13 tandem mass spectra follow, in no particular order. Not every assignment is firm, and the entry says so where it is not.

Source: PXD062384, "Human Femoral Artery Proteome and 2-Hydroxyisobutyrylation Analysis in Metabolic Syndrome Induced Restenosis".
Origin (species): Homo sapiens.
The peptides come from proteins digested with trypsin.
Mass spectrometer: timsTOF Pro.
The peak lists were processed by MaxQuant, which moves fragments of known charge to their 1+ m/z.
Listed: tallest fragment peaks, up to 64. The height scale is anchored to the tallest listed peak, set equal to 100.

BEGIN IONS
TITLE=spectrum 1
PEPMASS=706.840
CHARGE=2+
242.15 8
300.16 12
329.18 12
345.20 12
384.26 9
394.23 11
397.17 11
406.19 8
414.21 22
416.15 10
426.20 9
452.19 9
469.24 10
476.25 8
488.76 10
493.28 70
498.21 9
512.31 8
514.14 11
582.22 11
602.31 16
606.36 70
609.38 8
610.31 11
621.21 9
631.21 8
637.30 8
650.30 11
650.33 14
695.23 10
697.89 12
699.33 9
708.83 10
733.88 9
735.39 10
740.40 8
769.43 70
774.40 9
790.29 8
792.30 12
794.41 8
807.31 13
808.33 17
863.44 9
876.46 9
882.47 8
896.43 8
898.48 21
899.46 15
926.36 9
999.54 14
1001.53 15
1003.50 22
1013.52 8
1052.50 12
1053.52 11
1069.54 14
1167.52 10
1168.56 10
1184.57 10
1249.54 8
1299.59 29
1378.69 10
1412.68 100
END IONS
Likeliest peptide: LN(+0.98)DGNEYLFQAK (firm)
Mods: deamidation on N2
Molecular formula: C63H93N15O22
Calculated monoisotopic mass: 1411.6620 Da
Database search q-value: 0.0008
Source protein: Spectrin beta chain, non-erythrocytic 1 (SPTBN1, Q01082)
Residues: 2279-2290
Order not fixed by the main ion series: G4-N5, F9-K12
Fragment assignments:
* 493.28 = y4
* 606.36 = y5
* 769.43 = y6
* 898.48 = y7
* 1069.54 = y9
* 1184.57 = y10
* 1299.59 = y11
* 650.30 = y11^2+
* 807.31 = b7
* 329.18 = y3-NH3
* 476.25 = y4-NH3
* 1052.50 = y9-NH3
* 1167.52 = y10-NH3
* 790.29 = b7-NH3
* 1249.54 = b11-NH3
* 1412.68 = p

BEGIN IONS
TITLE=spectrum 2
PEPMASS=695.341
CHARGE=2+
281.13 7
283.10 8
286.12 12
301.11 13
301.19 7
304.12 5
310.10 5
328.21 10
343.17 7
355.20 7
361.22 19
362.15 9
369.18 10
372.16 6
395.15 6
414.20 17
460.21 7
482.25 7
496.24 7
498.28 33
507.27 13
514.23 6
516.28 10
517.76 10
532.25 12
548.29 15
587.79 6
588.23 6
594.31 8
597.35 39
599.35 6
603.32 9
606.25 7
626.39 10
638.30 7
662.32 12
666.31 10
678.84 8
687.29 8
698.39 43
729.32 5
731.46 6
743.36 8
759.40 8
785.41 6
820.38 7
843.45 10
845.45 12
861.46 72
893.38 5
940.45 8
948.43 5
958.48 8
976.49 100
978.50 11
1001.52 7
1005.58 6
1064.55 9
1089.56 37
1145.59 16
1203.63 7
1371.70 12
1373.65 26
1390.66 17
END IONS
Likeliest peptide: AN(+0.98)NIDYTVHSVR (tentative) / ANN(+0.98)IDYTVHSVR (tentative)
The peaks do not settle the modification site.
Source protein: Tripeptidyl-peptidase 2 (TPP2, P29144)
Residues: 468-479
Fragment assignments for the leading candidate:
* 361.22 = y3
* 498.28 = y4
* 597.35 = y5
* 698.39 = y6
* 861.46 = y7
* 976.49 = y8
* 1089.56 = y9
* 1203.63 = y10
* 301.11 = b3
* 414.20 = b4
* 843.45 = y7-H2O
* 958.48 = y8-H2O
* 283.10 = b3-H2O

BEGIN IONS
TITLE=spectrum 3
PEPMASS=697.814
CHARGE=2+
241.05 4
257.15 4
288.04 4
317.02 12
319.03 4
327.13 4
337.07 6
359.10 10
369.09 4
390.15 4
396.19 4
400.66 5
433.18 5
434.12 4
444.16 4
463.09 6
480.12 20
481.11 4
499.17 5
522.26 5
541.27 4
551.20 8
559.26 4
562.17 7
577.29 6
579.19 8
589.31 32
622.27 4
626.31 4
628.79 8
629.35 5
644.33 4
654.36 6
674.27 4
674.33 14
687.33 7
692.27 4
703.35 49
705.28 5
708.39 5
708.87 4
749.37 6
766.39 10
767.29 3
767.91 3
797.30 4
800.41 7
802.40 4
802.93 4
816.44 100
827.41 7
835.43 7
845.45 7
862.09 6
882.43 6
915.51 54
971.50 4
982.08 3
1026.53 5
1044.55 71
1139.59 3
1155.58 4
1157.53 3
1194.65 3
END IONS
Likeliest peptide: C(+119.00)QEVINWLDR (good)
Mods: cysteinylation on C1
Molecular formula: C58H91N17O19S2
Calculated monoisotopic mass: 1393.6119 Da
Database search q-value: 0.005
Source protein: Heat shock-related 70 kDa protein 2 (HSPA2, P54652)
Residues: 577-586
Order not fixed by the main ion series: C1-Q2, W7-R10
Fragment assignments:
* 589.31 = y4
* 703.35 = y5
* 816.44 = y6
* 915.51 = y7
* 1044.55 = y8
* 480.12 = b3
* 579.19 = b4
* 692.27 = b5
* 1026.53 = y8-H2O
* 1155.58 = y9-NH3
* 463.09 = b3-NH3
* 562.17 = b4-NH3
* 674.27 = b5-H2O

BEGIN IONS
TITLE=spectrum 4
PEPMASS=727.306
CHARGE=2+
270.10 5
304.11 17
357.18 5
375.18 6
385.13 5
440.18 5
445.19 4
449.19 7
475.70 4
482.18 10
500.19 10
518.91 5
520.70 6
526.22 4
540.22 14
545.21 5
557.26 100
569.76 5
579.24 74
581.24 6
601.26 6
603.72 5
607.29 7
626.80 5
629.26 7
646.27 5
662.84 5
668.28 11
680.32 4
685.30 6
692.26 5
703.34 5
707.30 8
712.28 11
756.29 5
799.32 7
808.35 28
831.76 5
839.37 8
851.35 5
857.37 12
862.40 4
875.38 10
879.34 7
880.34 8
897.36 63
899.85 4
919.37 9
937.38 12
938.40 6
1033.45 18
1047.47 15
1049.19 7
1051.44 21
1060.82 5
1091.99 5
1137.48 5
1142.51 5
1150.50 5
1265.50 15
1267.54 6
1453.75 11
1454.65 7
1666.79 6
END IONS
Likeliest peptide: TSDVNETQPPQSE and a sodium ion in place of a proton (+21.982 Da), position not fixed by the fragments (good)
Source protein: Myosin-10 (MYH10, P35580)
Residues: 1964-1976
Fragment assignments:
* 385.13 = y3
* 482.18 = y4
* 579.24 = y5
* 707.30 = y6
* 808.35 = y7
* 937.38 = y8
* 1051.44 = y9
* 1150.50 = y10
* 1265.50 = y11
* 304.11 = b3
* 646.27 = b6
* 875.38 = b8
* 919.37 = y8-H2O
* 500.19 = b5-NH3
* 857.37 = b8-H2O
* 1267.54 = b12-NH3

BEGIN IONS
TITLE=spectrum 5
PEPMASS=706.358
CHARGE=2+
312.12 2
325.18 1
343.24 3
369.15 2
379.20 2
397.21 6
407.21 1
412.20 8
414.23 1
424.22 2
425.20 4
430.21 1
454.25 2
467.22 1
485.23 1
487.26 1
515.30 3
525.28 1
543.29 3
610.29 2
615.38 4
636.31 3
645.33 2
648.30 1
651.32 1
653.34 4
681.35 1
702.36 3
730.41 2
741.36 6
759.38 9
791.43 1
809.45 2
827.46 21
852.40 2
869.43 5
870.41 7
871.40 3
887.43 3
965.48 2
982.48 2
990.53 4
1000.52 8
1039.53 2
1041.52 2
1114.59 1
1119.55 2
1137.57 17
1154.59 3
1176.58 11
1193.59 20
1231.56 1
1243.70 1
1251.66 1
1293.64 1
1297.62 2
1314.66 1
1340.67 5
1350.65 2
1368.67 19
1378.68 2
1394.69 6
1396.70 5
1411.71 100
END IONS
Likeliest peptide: not identified

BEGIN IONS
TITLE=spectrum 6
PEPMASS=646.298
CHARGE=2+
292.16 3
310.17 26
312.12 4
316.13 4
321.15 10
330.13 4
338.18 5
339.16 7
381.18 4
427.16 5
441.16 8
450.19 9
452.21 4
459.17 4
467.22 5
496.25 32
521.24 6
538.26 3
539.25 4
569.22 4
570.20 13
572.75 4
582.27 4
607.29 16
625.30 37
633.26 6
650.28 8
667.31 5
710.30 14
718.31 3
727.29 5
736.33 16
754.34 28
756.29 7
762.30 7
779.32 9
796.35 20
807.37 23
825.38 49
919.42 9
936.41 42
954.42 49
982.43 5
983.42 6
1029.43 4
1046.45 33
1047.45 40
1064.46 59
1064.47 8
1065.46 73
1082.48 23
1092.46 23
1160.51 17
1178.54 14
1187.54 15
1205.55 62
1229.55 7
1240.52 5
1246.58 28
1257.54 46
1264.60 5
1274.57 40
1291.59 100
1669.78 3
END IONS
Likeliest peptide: no confident match

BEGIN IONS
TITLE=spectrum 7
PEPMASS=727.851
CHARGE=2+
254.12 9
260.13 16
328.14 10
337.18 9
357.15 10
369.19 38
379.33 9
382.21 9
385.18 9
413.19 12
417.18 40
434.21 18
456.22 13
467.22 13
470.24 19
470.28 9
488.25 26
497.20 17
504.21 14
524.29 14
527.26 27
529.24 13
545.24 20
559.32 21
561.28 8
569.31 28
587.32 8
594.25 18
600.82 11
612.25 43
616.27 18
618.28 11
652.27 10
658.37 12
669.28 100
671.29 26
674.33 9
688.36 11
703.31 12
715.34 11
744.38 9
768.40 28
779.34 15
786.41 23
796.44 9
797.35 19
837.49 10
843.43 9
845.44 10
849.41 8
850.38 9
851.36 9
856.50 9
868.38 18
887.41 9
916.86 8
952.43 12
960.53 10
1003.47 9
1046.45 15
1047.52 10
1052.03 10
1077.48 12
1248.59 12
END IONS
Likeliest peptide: LSWTVAQGPFDSF (good)
Mods: none
Molecular formula: C69H95N15O20
Calculated monoisotopic mass: 1453.6878 Da
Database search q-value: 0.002
Source protein: Tenascin-X (TNXB, P22105)
Order not fixed by the main ion series: L1-T4, P9-F13
Fragment assignments:
* 669.28 = y6
* 797.35 = y7
* 868.38 = y8
* 488.25 = b4
* 587.32 = b5
* 786.41 = b7
* 843.43 = b8
* 497.20 = y4-H2O
* 594.25 = y5-H2O
* 779.34 = y7-H2O
* 850.38 = y8-H2O
* 851.36 = y8-NH3
* 369.19 = b3-H2O
* 470.24 = b4-H2O
* 569.31 = b5-H2O
* 768.40 = b7-H2O
* 559.32 = a5
* 417.18 = internal GPFD

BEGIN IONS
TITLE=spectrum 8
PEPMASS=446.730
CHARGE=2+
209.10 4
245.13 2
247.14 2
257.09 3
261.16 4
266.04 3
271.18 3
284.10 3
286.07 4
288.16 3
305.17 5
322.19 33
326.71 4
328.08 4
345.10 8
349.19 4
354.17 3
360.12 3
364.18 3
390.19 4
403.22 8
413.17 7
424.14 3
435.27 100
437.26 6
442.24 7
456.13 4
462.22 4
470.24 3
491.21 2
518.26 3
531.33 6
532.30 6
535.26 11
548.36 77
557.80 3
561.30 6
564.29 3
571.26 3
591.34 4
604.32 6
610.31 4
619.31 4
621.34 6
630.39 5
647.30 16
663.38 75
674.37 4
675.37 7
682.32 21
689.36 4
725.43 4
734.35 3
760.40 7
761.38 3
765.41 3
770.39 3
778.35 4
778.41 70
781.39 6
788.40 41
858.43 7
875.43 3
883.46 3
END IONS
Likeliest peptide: NN(+0.98)DLLFR (firm)
Mods: deamidation on N2
Molecular formula: C39H61N11O13
Calculated monoisotopic mass: 891.4450 Da
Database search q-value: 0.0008
Order not fixed by the main ion series: F6-R7
Fragment assignments:
* 322.19 = y2
* 435.27 = y3
* 548.36 = y4
* 663.38 = y5
* 778.41 = y6
* 345.10 = b3
* 571.26 = b5
* 305.17 = y2-NH3
* 531.33 = y4-NH3
* 760.40 = y6-H2O
* 761.38 = y6-NH3
* 328.08 = b3-NH3

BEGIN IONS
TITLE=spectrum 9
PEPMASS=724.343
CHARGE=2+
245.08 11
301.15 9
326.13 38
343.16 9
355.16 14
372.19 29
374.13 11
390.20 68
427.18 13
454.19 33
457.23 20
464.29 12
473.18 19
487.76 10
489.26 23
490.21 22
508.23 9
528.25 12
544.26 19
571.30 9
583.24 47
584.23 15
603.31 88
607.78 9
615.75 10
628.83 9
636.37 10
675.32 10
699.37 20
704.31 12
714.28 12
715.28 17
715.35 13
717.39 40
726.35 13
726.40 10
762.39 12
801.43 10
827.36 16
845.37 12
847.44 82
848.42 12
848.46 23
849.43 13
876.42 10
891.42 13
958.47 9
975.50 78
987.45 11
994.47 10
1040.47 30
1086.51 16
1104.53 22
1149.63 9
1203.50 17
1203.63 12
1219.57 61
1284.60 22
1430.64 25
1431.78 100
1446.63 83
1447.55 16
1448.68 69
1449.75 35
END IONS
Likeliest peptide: EVDEQMLNVQN(+0.98)K (fair) / EVDEQMLNVQ(+0.98)NK (speculative)
The peaks do not settle the modification site.
Fragment assignments for the leading candidate:
* 390.20 = y3
* 489.26 = y4
* 603.31 = y5
* 847.44 = y7
* 975.50 = y8
* 1104.53 = y9
* 1219.57 = y10
* 473.18 = b4
* 845.37 = b7
* 372.19 = y3-H2O
* 699.37 = y6-NH3
* 958.47 = y8-NH3
* 1086.51 = y9-H2O
* 544.26 = y9-NH3^2+
* 326.13 = b3-H2O
* 583.24 = b5-H2O
* 584.23 = b5-NH3
* 714.28 = b6-H2O
* 827.36 = b7-H2O
* 1040.47 = b9-H2O
* 245.08 = internal DE
* 343.16 = internal VQN(+0.98)

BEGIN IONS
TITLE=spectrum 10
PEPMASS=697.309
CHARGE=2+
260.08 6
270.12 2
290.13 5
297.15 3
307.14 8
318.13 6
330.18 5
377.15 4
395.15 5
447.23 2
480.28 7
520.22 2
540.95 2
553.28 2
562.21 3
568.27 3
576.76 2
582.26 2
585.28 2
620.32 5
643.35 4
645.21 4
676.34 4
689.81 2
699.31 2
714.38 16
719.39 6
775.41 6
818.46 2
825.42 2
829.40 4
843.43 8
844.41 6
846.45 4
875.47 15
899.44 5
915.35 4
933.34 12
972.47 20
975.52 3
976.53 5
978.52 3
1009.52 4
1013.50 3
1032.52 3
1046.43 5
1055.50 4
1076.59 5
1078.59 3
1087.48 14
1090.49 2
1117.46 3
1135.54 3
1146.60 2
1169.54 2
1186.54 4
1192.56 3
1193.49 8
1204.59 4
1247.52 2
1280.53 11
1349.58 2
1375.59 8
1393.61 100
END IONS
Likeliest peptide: LSFIC(+57.02)TEVDC(+57.02)K and a sodium ion in place of a proton (+21.982 Da), position not fixed by the fragments (good)
Source protein: Fermitin family homolog 2 (FERMT2, Q96AC1)
Residues: 634-644
Fragment assignments:
* 307.14 = y2
* 933.34 = y7
* 1046.43 = y8
* 1193.49 = y9
* 1280.53 = y10
* 1087.48 = b9
* 330.18 = b3-H2O
* 1393.61 = p

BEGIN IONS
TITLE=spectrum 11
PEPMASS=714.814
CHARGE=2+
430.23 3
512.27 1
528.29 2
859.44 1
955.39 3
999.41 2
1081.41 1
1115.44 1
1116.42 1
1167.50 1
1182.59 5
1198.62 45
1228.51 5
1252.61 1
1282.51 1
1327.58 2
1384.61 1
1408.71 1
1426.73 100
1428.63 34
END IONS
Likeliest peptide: no peptide assigned

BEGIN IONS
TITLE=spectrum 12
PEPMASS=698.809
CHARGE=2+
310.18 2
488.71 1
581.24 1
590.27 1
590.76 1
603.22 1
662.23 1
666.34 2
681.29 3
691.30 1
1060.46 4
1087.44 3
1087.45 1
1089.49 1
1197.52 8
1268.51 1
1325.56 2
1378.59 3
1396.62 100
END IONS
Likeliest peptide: AQHEDQVEQYK with a sodium ion in place of a proton (+21.982 Da) (unlocalised) (good)
Source protein: Prelamin-A/C (LMNA, P02545)
Residues: 250-260
Fragment assignments:
* 310.18 = y2
* 666.34 = y5
* 1060.46 = y8
* 1197.52 = y9
* 1325.56 = y10
* 603.22 = b5
* 1087.44 = b9
* 1396.62 = p

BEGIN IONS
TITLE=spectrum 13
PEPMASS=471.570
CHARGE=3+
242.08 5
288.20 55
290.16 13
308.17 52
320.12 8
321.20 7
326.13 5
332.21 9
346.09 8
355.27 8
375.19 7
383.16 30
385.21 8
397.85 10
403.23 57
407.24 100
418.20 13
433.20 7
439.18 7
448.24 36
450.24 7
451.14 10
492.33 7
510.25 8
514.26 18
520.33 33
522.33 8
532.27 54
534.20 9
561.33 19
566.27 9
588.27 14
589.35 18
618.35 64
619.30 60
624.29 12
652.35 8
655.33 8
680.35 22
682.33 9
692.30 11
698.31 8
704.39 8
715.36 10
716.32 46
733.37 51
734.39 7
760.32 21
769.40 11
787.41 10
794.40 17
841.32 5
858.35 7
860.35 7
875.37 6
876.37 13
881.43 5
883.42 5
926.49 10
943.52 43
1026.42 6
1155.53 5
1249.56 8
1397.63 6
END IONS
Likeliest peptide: AVHVLC(+57.02)NSEDIR (firm)
Mods: carbamidomethylation on C6
Molecular formula: C58H97N19O20S
Calculated monoisotopic mass: 1411.6878 Da
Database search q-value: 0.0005
Source protein: Filamin-A (FLNA, P21333)
Residues: 644-655
Order not fixed by the main ion series: A1-H3, I11-R12
Fragment assignments:
* 288.20 = y2
* 403.23 = y3
* 532.27 = y4
* 619.30 = y5
* 308.17 = b3
* 407.24 = b4
* 520.33 = b5
* 680.35 = b6
* 794.40 = b7
* 881.43 = b8
* 514.26 = y4-H2O
* 716.32 = y6-NH3
* 875.37 = y7-H2O
* 290.16 = b3-H2O
* 492.33 = a5
* 510.25 = internal HVLC(+57.02)